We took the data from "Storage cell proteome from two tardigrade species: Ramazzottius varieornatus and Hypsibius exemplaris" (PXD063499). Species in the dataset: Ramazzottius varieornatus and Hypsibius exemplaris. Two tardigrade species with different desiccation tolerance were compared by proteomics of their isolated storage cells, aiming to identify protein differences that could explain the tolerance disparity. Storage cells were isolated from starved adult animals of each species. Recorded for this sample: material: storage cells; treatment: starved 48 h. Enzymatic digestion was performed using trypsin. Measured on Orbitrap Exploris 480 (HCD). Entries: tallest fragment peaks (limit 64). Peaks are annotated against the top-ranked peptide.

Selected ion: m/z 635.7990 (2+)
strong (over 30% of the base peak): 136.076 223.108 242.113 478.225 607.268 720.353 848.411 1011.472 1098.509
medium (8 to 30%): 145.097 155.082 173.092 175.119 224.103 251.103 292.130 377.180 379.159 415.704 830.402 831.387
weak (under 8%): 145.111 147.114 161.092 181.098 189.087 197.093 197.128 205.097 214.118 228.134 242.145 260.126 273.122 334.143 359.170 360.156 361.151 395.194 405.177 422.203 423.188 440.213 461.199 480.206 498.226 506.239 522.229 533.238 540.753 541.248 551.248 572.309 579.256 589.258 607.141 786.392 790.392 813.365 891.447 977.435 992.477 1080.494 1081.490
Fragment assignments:
mz,ion
175.119,y1
377.180,y3
478.225,y4
607.268,y5
720.353,y6
848.411,y7
1011.472,y8
506.239,y8 2+
1098.509,y9
173.092,b2
260.126,b3
423.188,b4
551.248,b5
273.122,y2-NH3
359.170,y3-H2O
360.156,y3-NH3
461.199,y4-NH3
589.258,y5-H2O
830.402,y7-H2O
831.387,y7-NH3
415.704,y7-H2O 2+
1080.494,y9-H2O
1081.490,y9-NH3
540.753,y9-H2O 2+
541.248,y9-NH3 2+
155.082,b2-H2O
242.113,b3-H2O
405.177,b4-H2O
533.238,b5-H2O
145.097,a2
395.194,a4
161.092,int TS-CO
189.087,int TS
223.108,int SY-CO
251.103,int SY
292.130,int YQ
361.151,int SYQ-H2O
379.159,int SYQ
480.206,int TSYQ
136.076,immonium Y
Proposed peptides: {"ATSYQIETSDR": "firm"}
Elemental formula: C52H83N15O22 | Calculated mass: 1269.5837 Da | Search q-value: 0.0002 | Protein match: Cystatin domain-containing protein (RvY_12169-1, A0A1D1VIN7) | Location: 58-68